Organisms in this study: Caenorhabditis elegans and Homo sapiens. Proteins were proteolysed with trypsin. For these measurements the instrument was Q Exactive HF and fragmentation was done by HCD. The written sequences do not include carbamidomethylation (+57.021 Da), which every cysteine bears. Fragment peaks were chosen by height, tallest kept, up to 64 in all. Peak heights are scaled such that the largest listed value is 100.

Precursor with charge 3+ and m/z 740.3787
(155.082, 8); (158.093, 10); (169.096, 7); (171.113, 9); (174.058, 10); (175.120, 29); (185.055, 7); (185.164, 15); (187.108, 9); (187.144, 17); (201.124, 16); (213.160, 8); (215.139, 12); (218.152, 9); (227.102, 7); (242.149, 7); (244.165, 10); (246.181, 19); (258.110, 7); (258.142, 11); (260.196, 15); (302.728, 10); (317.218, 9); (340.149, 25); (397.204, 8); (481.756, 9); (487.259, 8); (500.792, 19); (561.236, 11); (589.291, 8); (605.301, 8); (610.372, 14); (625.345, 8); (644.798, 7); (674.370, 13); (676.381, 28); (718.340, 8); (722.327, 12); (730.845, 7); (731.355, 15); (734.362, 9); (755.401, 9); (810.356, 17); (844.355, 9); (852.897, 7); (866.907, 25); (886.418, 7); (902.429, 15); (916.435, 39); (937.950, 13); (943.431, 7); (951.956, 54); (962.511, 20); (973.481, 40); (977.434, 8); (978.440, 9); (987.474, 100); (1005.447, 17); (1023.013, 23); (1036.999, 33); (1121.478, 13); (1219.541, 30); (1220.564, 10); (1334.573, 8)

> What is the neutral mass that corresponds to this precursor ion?
By the relation M = (m/z − 1.00728) × 3, M is 2218.114 Da.

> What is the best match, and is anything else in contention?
{"RTTTEESAEVDDRELVAAVK": "99%"}

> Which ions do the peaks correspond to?
171.11,int(VA)
185.16,int(LV-CO)
213.16,int(LV)
242.15,int(VAA)
244.17,y5 2+
246.18,y2
317.22,y3
500.79,y9 2+
589.29,b5
718.34,b6
810.36,b14 2+
866.91,b15 2+
916.44,b16 2+
951.96,b17 2+
987.47,b18 2+
1005.45,b9
1023.01,y19-H2O 2+
1037.00,b19 2+
1219.54,b11
1334.57,b12

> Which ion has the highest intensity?
The peak at m/z 987.474 belongs to b18 2+, i.e. the first 18 residues (RTTTEESAEVDDRELVAA), charge 2+.